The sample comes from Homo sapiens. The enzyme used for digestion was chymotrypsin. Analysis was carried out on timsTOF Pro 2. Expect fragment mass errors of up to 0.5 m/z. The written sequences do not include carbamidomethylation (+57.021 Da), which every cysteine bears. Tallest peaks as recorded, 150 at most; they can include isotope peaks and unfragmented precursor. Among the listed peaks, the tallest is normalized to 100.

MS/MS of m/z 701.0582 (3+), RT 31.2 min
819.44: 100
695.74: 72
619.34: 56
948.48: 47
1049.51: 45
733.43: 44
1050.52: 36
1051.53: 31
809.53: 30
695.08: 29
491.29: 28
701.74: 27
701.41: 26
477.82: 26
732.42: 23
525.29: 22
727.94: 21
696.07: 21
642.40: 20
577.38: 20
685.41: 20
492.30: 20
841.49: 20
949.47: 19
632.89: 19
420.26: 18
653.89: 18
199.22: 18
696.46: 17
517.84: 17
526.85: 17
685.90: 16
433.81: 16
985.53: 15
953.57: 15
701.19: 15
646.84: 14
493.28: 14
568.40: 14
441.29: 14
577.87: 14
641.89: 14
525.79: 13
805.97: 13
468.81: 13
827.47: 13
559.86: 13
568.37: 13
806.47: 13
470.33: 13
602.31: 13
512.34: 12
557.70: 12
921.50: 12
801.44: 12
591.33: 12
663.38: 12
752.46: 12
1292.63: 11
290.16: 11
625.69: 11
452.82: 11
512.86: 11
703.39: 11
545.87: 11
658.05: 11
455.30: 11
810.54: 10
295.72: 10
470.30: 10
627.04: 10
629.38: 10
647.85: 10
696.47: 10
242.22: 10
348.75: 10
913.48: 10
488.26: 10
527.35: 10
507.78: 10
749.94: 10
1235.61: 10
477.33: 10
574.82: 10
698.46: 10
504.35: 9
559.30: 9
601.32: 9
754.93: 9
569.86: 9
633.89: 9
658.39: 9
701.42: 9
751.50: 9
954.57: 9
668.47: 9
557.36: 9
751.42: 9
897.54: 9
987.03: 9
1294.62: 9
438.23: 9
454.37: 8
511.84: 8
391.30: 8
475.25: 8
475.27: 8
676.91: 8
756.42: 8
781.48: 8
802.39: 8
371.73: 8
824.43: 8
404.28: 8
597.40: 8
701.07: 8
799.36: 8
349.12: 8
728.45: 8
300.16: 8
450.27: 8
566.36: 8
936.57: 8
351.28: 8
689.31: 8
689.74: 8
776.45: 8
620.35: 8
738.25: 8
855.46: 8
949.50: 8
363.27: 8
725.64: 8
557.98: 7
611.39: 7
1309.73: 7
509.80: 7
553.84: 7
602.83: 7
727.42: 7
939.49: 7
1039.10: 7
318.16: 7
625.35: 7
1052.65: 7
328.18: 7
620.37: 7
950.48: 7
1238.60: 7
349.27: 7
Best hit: LLKVNQIGSVTESIQACKL
Estimated confidence: 50%
Also possible: LLKVNQIGSVTESLQACKL (confidence 50%)
Mass alone cannot separate the I and L versions.
Neutral mass: 2100.153 Da
Assignments, assuming the first: 199.22 = a2+ | 242.22 = y2-H2O+ | 348.75 = b6++ | 420.26 = y3+ | 433.81 = b8++ | 454.37 = b4+ | 477.33 = b9++ | 491.29 = y4+ | 525.29 = y9++ | 526.85 = b10++ | 568.40 = b5+ | 574.82 = y10++ | 577.38 = b11++ | 601.32 = y5-H2O+ | 602.31 = y5-NH3+ | 619.34 = y5+ | 620.35 = y5+ M+1 | 641.89 = b12++ | 646.84 = y12++ | 685.41 = b13++ | 696.46 = b6+ | 703.39 = y13++ | 732.42 = y6+ | 801.44 = y7-H2O+ | 805.97 = b15++ | 809.53 = b7+ | 810.54 = b7+ M+1 | 819.44 = y7+ | 824.43 = y15++ | 841.49 = b16++ | 921.50 = b17++ | 936.57 = b9-NH3+ | 948.48 = y8+ | 949.47 = y8+ M+1 | 953.57 = b9+ | 954.57 = b9+ M+1 | 985.53 = b18++ or y18-H2O++ | 1049.51 = y9+ | 1050.52 = y9+ M+1 | 1235.61 = y11+ | 1292.63 = y12+